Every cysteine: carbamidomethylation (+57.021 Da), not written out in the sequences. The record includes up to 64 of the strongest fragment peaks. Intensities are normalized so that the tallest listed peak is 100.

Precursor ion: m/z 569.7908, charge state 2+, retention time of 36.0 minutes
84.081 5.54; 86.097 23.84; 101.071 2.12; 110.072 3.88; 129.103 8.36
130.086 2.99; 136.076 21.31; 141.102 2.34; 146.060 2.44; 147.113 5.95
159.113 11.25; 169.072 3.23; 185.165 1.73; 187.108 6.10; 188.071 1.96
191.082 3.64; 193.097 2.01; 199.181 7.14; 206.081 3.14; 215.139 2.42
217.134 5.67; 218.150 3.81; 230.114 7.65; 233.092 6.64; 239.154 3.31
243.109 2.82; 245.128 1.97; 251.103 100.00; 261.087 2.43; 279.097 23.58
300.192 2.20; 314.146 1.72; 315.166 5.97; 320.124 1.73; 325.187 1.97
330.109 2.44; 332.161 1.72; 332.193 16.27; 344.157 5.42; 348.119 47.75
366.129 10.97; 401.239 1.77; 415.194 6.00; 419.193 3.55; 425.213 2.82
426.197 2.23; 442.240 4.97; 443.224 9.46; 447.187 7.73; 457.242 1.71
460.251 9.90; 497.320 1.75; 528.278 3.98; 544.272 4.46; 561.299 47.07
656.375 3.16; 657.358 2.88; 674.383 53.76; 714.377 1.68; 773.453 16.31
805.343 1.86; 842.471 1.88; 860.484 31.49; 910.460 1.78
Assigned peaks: 251.103: a2 | 674.383: y6 | 348.119: b3-H2O | 561.299: y5 | 860.484: y8 | 86.097: imm(L/I) | 279.097: b2 | 136.076: imm(Y) | 773.453: y7 | 332.193: y3 | 159.113: int(SV-CO) | 366.129: b3 | 460.251: y4 | 443.224: y4-NH3 | 129.103: y1-H2O | 447.187: b4-H2O | 230.114: int(TQ) | 187.108: int(SV) | 415.194: int(TQNA) | 315.166: y3-NH3 | 147.113: y1 | 84.081: imm(K-NH3) | 344.157: int(TQN) | 442.240: y4-H2O | 544.272: y5-NH3 | 218.150: y2 | 656.375: y6-H2O | 130.086: y1-NH3 | 657.358: y6-NH3 | 243.109: int(QN) | 261.087: b2-H2O | 215.139: int(IT) | 300.192: int(SVI) | 101.071: imm(Q) | 842.471: y8-H2O | 401.239: int(SVIT) | 314.146: int(QNA) | 457.242: int(ITQN)
Call: DYSVITQNAK
Match confidence: 99%
Calculated monoisotopic mass: 1137.5666 Da
Mass error: +0.4 ppm
Intensity explained: 87%
Bonds covered: 8 of 9
Source protein: ribose-phosphate diphosphokinase (prs, A0A0B7GTB7)
Observed mass: 1137.567 Da

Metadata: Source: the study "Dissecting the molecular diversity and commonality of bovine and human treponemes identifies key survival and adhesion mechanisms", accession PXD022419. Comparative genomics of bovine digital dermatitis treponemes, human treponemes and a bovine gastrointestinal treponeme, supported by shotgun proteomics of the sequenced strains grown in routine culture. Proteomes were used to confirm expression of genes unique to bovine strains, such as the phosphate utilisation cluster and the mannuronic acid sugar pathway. Sample details: organism: Treponema phagedenis; material: cell pellet. The proteins were cleaved with trypsin. The mass spectrometer was Q Exactive.